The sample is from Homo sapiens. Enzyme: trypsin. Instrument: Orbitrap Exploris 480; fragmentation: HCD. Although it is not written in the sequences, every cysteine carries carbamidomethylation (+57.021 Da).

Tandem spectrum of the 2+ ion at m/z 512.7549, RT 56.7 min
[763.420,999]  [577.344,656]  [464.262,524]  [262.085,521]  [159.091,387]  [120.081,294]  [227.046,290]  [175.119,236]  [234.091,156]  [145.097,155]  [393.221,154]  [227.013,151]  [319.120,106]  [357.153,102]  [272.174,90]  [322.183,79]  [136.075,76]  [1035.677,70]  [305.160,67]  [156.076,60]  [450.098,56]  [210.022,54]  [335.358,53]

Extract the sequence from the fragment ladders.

Taking the precursor at m/z 512.7549 with its charge of 2+, we get a neutral mass of 1023.495 Da.

Beginning at water plus a proton (19.018), read the y ions from the C-terminus:
y1 175.119: +156.101 = R
y2 322.183: +147.064 = F
y3 393.221: +71.038 = A
y4 464.262: +71.041 = A
y5 577.344: +113.082 = L/I
y6 763.420: +186.076 = W
Subtract the last y ion from the whole peptide (MH+): 261.08 = a gap (could be C(+57.02) + T, or M(+15.99) + N, in either order)

The steps fix (261.08 Da)WLAAFR, where a mass stands for residues that they leave open. Read L as L or I.

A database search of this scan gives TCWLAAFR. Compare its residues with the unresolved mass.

TC[+57.0215] weighs 261.078, for the gap of 261.08.
The peptide's calculated mass is 1023.496 Da.

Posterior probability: 99%
Peak assignments: 763.420 y6 | 577.344 y5 | 464.262 y4 | 262.085 b2 | 159.091 immonium W | 120.081 immonium F | 175.119 y1 | 234.091 a2 | 393.221 y3 | 322.183 y2 | 305.160 y2-NH3